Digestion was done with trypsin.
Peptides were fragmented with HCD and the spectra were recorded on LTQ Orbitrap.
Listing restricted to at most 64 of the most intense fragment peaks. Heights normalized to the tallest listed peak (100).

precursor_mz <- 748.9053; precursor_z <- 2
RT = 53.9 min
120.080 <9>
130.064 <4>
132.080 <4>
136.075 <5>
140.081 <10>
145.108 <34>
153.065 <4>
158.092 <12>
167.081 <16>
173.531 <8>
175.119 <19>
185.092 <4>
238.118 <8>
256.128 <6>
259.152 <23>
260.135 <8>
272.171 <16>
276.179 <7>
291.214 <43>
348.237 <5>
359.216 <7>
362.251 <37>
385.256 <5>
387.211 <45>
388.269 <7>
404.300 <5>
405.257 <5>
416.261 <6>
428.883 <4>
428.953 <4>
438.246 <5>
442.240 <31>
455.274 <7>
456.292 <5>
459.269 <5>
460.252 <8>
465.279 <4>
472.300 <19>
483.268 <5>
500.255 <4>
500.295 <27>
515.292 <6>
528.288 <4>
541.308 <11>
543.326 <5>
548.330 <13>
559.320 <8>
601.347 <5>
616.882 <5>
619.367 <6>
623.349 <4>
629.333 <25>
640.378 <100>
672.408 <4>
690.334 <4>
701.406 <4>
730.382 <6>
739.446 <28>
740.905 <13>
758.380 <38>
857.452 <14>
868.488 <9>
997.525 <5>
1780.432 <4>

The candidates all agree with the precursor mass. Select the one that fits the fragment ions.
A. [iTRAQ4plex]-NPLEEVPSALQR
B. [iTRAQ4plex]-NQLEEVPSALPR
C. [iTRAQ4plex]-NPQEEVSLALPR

B, which is [iTRAQ4plex]-NQLEEVPSALPR.

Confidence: good
Peak identities:
m/z 175.119: y1
m/z 272.171: y2
m/z 385.256: y3
m/z 456.292: y4
m/z 543.326: y5
m/z 640.378: y6
m/z 739.446: y7
m/z 868.488: y8
m/z 997.525: y9
m/z 259.152: b1
m/z 387.211: b2
m/z 500.295: b3
m/z 629.333: b4
m/z 758.380: b5
m/z 857.452: b6
m/z 158.092: y1-NH3
m/z 623.349: y6-NH3
m/z 483.268: b3-NH3
m/z 359.216: a2
m/z 472.300: a3
m/z 601.347: a4
m/z 730.382: a5
m/z 167.081: internal-PS-H2O
m/z 185.092: internal-PS
m/z 238.118: internal-PSA-H2O
m/z 256.128: internal-PSA
m/z 145.108: cleaved tag